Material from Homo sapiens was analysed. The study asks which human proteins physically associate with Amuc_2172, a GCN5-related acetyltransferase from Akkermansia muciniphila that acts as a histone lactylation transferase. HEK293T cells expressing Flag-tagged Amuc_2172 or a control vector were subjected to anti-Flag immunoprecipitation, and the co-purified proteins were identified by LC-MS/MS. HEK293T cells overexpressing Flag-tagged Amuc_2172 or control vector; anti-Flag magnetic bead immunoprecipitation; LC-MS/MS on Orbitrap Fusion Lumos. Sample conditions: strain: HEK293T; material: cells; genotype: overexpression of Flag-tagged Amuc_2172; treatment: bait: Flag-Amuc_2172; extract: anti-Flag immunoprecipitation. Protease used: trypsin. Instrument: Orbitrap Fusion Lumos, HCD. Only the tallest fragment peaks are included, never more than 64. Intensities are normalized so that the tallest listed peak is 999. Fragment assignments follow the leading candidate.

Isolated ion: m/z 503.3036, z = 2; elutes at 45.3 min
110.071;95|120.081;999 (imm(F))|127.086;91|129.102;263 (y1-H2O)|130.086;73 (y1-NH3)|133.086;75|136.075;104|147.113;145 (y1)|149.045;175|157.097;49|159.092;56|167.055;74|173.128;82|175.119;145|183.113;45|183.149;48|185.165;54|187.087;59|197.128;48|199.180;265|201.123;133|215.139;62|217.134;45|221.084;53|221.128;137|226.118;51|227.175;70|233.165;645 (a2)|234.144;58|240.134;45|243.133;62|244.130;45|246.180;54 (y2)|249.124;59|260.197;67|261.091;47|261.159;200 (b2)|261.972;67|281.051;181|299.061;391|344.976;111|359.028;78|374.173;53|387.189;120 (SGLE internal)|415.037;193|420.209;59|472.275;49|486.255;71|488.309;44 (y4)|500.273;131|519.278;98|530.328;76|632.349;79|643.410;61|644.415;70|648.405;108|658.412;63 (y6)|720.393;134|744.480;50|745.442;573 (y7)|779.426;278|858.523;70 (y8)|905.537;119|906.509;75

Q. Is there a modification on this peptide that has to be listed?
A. No, nothing to report.

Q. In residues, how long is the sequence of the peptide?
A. Peptide length = 9 residues.

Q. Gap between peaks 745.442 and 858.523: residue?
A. The distance between the peaks is 113.081, which fits the residue mass of leucine or isoleucine (L/I), 113.084.

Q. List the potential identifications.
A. FLSGLELVK
Assignment confidence: 0.99

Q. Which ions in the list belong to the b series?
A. b2.

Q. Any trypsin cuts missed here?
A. No, none.

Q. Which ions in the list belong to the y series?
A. y1, y2, y4, y6, y7 and y8.